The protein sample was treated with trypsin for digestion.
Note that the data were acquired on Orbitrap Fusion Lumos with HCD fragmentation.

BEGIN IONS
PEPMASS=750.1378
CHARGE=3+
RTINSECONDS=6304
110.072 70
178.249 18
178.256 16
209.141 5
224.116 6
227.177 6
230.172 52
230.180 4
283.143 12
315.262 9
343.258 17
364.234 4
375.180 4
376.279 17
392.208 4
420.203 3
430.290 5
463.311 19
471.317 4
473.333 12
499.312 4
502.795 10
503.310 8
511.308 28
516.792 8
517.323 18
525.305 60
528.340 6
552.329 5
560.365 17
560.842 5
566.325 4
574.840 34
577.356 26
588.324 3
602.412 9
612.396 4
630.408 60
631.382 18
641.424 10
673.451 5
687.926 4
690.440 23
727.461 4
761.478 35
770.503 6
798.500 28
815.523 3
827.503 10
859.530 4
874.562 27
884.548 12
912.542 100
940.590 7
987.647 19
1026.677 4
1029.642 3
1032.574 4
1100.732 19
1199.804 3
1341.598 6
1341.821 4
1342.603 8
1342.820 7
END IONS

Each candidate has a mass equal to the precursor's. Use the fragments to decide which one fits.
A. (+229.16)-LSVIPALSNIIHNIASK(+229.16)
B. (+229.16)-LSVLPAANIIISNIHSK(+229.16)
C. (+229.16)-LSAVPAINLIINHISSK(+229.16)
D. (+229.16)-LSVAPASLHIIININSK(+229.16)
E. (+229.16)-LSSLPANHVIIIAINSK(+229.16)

E. b and y ions that find a matching peak: 5 for A, 5 for B, 4 for C, 6 for D and 20 for E.

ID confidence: confident, 99%
Explained peaks:
- y1, 376.279
- y2, 463.311
- y3, 577.356
- y4, 690.440
- y5, 761.478
- y6, 874.562
- y7, 987.647
- y8, 1100.732
- y9, 1199.804
- b1, 343.258
- b2, 430.290
- b3, 517.323
- b4, 630.408
- b5, 727.461
- b6, 798.500
- b7, 912.542
- b8^2, 525.305
- b9^2, 574.840
- b10^2, 631.382
- b11^2, 687.926
- b3-H2O, 499.312
- b4-H2O, 612.396
- b8-NH3, 1032.574
- b8-NH3^2, 516.792
- b9-NH3^2, 566.325
- b15-H2O^2, 884.548
- a1, 315.262
- a4, 602.412
- a6, 770.503
- II internal, 227.177
- PAN internal, 283.143
- PANH internal, 420.203
- imm. H, 110.072
- cleaved tag, 230.172